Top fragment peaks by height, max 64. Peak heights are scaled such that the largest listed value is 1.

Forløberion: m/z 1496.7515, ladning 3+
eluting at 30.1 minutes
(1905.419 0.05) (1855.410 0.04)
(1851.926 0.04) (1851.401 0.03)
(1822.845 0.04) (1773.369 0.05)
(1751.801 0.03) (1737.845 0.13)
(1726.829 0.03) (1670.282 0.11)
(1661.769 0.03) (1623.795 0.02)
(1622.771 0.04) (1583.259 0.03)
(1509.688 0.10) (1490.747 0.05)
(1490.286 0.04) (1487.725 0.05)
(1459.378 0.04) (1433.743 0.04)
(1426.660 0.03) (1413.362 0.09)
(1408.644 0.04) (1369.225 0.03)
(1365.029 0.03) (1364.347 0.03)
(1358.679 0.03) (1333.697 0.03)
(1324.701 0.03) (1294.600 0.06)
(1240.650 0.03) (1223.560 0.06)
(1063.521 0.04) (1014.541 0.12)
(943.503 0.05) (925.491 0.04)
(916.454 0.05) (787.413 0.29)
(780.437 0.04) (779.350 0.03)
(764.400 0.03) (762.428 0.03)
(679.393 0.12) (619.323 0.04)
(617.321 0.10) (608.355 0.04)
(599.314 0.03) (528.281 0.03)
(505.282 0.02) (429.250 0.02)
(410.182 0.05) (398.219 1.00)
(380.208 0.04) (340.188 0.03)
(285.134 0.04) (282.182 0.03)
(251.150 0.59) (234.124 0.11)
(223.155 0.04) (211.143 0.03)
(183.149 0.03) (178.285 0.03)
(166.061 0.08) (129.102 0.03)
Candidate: IHFPLATYAPVISAEKAYHEQLSVAEITNAC[Carbamidomethyl]FEPANQMVK (prob. 0.99)
Modifications: carbamidomethylation on C31
Calculated monoisotopic mass: 4487.2294 Da
Precursor mass error: +0.7 ppm
Matched intensity: 80%
Cleavages seen: 21 of 39
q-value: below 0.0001
Order taken from the database: I1-H2, P4-L5, P10-I12, S13-L22, S23-V24, P34-A35, Q37-K40
What each peak is: 129.102 (y1-18) | 183.149 (int. PL-28) | 211.143 (int. PL) | 223.155 (a2) | 251.150 (b2) | 282.182 (int. PLA) | 285.134 (int. HF) | 380.208 (b3-18) | 398.219 (b3) | 429.250 (int. FPLA) | 505.282 (y4) | 608.355 (b5) | 619.323 (y5) | 679.393 (b6) | 762.428 (b7-18) | 780.437 (b7) | 787.413 (y7) | 916.454 (y8) | 925.491 (b8-18) | 943.503 (b8) | 1014.541 (b9) | 1063.521 (y9) | 1223.560 (y10) | 1240.650 (b22^2+) | 1294.600 (y11) | 1324.701 (b24-18^2+) | 1333.697 (b24^2+) | 1364.347 (y37^3+) | 1369.225 (b25^2+) | 1408.644 (y12) | 1413.362 (y38^3+) | 1433.743 (b26^2+) | 1490.286 (b27^2+) | 1490.747 (precursor-18^3+) | 1509.688 (y13) | 1583.259 (y28^2+) | 1622.771 (y14) | 1737.845 (y31^2+) | 1751.801 (y15) | 1773.369 (y32^2+) | 1822.845 (y16) | 1851.401 (b33^2+) | 1905.419 (y34^2+)

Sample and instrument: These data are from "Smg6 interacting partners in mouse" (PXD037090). Biological source: Mus musculus. Conditions of this sample: material: chromatoid body from testis; genotype: Smg6 germ-cell conditional knockout (Ngn3-Cre); extract: DDX4 immunoprecipitation (chromatoid body isolation). Digestion protease: trypsin. Note that the data were acquired on LTQ Orbitrap Elite with HCD fragmentation.